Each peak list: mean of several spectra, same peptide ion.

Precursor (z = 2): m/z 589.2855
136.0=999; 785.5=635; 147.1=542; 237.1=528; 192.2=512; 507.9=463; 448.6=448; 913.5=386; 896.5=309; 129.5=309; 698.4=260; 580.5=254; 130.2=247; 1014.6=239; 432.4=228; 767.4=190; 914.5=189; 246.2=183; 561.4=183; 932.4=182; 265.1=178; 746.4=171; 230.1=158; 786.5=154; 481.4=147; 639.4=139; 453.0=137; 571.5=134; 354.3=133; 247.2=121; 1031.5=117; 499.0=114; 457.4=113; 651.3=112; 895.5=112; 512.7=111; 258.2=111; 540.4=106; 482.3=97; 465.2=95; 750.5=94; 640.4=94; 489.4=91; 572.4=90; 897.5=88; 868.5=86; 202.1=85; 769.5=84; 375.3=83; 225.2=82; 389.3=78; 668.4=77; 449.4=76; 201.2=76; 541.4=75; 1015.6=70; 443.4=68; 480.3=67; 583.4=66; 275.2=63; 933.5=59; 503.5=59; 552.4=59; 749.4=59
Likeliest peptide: YTQSHEWVK 99%
PTMs: none
Matched intensity: 51%
Cleavages seen: 8 of 8
Ions assigned:
mz,ion
147.1,y1
246.2,y2
432.4,y3
561.4,y4
698.4,y5
785.5,y6
913.5,y7
457.4,y7++
1014.6,y8
507.9,y8++
265.1,b2
480.3,b4
746.4,b6
932.4,b7
1031.5,b8
767.4,y6-H2O
895.5,y7-H2O
896.5,y7-NH3
375.3,b3-H2O
237.1,a2
580.5,parent-H2O++
786.5,y6 13C
897.5,y7-NH3 13C
914.5,y7 13C
933.5,b7 13C
1015.6,y8 13C

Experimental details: The specimen is from Zea mays. Ion dissociation was performed by HCD. The fragment scans are low resolution (about ±0.5 m/z).